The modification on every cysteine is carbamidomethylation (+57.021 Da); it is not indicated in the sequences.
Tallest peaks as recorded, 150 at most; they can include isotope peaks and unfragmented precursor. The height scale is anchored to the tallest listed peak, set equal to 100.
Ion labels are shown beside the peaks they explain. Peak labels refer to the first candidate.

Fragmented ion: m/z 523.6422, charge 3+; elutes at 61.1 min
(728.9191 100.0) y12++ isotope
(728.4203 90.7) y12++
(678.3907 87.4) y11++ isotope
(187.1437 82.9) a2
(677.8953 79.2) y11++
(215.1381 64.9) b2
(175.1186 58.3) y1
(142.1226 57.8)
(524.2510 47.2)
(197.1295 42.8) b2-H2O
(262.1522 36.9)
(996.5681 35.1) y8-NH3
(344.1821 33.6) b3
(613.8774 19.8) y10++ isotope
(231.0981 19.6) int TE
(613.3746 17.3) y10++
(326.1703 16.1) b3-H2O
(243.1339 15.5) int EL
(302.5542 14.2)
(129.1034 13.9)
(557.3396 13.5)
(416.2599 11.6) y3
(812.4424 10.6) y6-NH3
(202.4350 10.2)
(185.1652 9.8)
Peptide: ITELVAIRQEQLR
P(correct): 0.90
Alternative assignments: -
Mods: none
Formula: C68H121N21O21
Calculated monoisotopic mass: 1567.9046 Da
Precursor mass error: +0.1 ppm
Share of listed intensity explained: 79%
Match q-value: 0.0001

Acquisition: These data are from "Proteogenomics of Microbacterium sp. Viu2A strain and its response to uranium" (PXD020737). Derived from Microbacterium sp. Sample conditions: strain: Viu2A. Proteolytic enzyme: trypsin. Instrument = Q Exactive HF.